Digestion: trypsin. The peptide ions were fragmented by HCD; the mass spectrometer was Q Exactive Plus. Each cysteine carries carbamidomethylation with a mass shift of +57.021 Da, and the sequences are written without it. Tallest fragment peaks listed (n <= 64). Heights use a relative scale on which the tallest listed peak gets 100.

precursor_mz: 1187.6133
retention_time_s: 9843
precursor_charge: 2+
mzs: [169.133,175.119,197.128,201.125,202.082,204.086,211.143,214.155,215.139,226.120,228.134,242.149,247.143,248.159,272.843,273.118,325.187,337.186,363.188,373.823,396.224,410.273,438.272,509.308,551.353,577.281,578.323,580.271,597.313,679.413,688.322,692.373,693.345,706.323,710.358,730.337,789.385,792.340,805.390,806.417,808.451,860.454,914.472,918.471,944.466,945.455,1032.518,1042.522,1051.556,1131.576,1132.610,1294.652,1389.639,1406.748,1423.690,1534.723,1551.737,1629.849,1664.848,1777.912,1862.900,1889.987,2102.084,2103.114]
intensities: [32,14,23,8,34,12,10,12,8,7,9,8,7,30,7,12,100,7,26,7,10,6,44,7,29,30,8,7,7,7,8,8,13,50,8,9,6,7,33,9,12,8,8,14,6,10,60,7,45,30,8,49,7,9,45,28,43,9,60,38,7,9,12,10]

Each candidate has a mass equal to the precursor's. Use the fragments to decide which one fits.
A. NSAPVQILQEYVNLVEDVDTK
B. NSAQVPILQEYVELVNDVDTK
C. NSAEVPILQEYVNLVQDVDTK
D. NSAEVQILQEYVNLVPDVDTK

A: NSAPVQILQEYVNLVEDVDTK.

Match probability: 0.99
Fragment assignments: 169.133 [int PV-CO], 197.128 [int PV], 202.082 [b2], 214.155 [int QI-CO], 228.134 [int VQ], 242.149 [int QI], 248.159 [y2], 273.118 [b3], 325.187 [int PVQ], 363.188 [y3], 396.224 [int APVQ], 438.272 [int PVQI], 551.353 [int PVQIL], 577.281 [y5], 580.271 [b6-NH3], 679.413 [int PVQILQ], 688.322 [y6-H2O], 692.373 [b7-H2O], 693.345 [b7-NH3], 706.323 [y6], 805.390 [y7], 918.471 [y8], 1032.518 [y9], 1051.556 [y18^2], 1131.576 [y10], 1294.652 [y11], 1423.690 [y12], 1534.723 [y13-NH3], 1551.737 [y13], 1664.848 [y14], 1777.912 [y15], 2102.084 [y18]